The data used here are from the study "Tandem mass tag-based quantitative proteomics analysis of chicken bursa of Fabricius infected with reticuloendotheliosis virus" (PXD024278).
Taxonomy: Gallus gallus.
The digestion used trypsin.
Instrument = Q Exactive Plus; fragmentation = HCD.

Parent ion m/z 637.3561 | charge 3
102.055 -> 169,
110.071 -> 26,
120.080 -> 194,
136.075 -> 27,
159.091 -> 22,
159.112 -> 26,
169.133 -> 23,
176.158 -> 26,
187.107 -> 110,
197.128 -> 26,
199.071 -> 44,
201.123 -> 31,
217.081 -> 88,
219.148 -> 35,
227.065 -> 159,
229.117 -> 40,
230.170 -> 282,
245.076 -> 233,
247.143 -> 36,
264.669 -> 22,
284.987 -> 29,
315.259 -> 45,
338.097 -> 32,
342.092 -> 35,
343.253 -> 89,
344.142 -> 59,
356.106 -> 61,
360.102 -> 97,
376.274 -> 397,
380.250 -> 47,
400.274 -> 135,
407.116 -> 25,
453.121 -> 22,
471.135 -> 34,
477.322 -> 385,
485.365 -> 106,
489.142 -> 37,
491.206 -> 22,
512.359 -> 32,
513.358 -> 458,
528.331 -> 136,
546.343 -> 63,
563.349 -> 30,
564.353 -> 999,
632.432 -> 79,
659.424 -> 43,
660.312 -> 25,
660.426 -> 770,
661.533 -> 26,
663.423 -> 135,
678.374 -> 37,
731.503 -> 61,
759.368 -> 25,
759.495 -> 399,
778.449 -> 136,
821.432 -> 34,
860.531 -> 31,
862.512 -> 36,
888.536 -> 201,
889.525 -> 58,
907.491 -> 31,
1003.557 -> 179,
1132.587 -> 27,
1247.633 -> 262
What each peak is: 564.353: y3 | 660.426: b4 | 513.358: b3 | 759.495: b5 | 376.274: y1 | 477.322: y2 | 230.170: cleaved tag | 1247.633: b9 | 245.076: int ED | 888.536: b6 | 120.080: immonium F | 1003.557: b7 | 102.055: immonium E | 227.065: int ED-H2O | 778.449: y5 | 400.274: b2 | 663.423: y4 | 187.107: int VS | 485.365: a3 | 360.102: int DED | 343.253: b1 | 217.081: int ED-CO | 632.432: a4 | 546.343: y3-H2O | 731.503: a5 | 344.142: int VED | 315.259: a1 | 229.117: int VE | 489.142: int EDED | 247.143: int FV | 342.092: int DED-H2O | 219.148: int FV-CO | 201.123: int VE-CO | 907.491: y6 | 159.112: int VS-CO
Possible sequences:
1. (+229.16)-IGIFVEDEDVSTK(+229.16) - 0.99
PTMs: a TMT 6/10/11-plex tag on the N-terminus and a TMT 6/10/11-plex tag on K13 | Molecular formula: C80[13C]8H142N16[15N]2O28 | Bonds covered: 12 of 12 | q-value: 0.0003 | Source protein: Sarcoplasmic/endoplasmic reticulum calcium ATPase 2 (ATP2A2, Q03669) | Position in protein: 638-650 | Taxon: Gallus gallus | Observed mass: 1909.046 Da | Residues whose order the peaks leave open: none